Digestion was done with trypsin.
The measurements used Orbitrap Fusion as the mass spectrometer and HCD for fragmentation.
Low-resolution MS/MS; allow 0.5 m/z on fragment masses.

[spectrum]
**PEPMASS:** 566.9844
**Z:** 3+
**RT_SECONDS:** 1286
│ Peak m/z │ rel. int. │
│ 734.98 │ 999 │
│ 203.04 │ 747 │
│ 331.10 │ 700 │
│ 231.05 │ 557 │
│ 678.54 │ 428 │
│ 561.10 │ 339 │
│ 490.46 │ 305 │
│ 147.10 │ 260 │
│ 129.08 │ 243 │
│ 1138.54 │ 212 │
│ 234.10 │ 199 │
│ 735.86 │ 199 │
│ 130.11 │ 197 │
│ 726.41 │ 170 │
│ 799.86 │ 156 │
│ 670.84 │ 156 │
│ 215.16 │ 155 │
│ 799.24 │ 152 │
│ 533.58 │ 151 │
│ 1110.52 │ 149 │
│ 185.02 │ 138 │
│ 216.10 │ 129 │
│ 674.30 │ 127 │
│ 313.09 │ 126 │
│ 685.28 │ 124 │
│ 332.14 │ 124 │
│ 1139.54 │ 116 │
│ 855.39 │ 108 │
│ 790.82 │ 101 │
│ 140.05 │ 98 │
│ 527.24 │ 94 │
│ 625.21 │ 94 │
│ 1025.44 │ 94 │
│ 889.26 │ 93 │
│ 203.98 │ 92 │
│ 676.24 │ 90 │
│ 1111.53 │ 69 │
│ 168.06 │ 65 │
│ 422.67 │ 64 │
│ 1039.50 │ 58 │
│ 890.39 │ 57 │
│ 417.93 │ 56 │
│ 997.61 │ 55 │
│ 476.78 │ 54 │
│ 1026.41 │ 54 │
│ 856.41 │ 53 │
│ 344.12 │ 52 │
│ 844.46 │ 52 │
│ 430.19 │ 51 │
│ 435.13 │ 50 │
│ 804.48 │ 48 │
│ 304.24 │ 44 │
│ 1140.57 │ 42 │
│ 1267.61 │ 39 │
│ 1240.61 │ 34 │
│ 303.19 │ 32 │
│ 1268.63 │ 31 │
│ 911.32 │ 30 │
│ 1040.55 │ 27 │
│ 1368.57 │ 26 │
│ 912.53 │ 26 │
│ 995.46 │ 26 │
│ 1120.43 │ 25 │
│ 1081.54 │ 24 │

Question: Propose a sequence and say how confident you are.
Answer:
#1 TELNLRKPETSVPSK - almost certain

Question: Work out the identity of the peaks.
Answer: 129.08 [y1-H2O]; 147.10 [y1]; 203.04 [a2]; 231.05 [b2]; 234.10 [y2]; 313.09 [y3-H2O]; 331.10 [y3]; 344.12 [b3]; 422.67 [y8(2+)]; 430.19 [y4]; 476.78 [b8(2+)]; 490.46 [y13(3+)]; 533.58 [y14(3+)]; 561.10 [parent-H2O(3+)]; 676.24 [b12-H2O(2+) or b12-NH3(2+)]; 678.54 [y12(2+)]; 685.28 [b12(2+)]; 726.41 [y13-NH3(2+) or y13-H2O(2+)]; 734.98 [y13(2+)]; 799.86 [y14(2+)]; 844.46 [y8]; 855.39 [b7]; 856.41 [b7 iso1]; 1081.54 [b9]; 1368.57 [b12]

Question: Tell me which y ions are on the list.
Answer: y1, y2, y3, y4, y8, y12, y13 and y14.

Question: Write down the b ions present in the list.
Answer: b2, b3, b7, b8, b9 and b12.